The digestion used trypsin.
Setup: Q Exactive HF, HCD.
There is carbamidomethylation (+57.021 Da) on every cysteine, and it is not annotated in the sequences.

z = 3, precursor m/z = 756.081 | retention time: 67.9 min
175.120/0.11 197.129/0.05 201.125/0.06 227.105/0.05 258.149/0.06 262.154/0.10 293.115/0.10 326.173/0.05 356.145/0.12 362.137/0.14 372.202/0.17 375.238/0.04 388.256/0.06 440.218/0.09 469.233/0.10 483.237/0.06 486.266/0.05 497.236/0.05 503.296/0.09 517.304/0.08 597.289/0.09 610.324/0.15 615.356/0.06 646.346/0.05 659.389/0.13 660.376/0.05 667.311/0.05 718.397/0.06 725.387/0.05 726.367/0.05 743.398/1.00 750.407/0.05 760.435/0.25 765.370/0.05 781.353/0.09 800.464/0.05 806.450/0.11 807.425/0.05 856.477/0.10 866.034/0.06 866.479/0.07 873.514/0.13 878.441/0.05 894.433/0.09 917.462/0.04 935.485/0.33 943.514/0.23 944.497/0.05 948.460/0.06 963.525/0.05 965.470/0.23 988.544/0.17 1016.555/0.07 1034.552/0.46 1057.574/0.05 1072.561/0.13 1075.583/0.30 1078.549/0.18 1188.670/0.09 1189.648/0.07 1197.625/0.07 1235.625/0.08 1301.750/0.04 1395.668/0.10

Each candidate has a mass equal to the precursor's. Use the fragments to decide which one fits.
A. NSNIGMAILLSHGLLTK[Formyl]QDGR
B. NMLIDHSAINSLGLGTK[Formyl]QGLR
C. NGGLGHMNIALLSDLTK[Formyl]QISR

Pick C, NGGLGHMNIALLSDLTK[Formyl]QISR.

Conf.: 90%
What each peak is: 743.398 = y6-NH3+ | 1075.583 = y9+ | 760.435 = y6+ | 965.470 = b10+ | 1078.549 = b11+ | 988.544 = y8+ | 659.389 = y5+ | 873.514 = y7+ | 175.120 = y1+ | 262.154 = y2+ | 894.433 = b9+ | 1188.670 = y10+ | 503.296 = y4+ | 781.353 = b8+ | 483.237 = b10++ | 201.125 = internal LS | 486.266 = y4-NH3+ | 1057.574 = y9-H2O+ | 750.407 = p-NH3+++ | 667.311 = b7+ | 800.464 = y14++ | 1301.750 = y11+ | 375.238 = y3+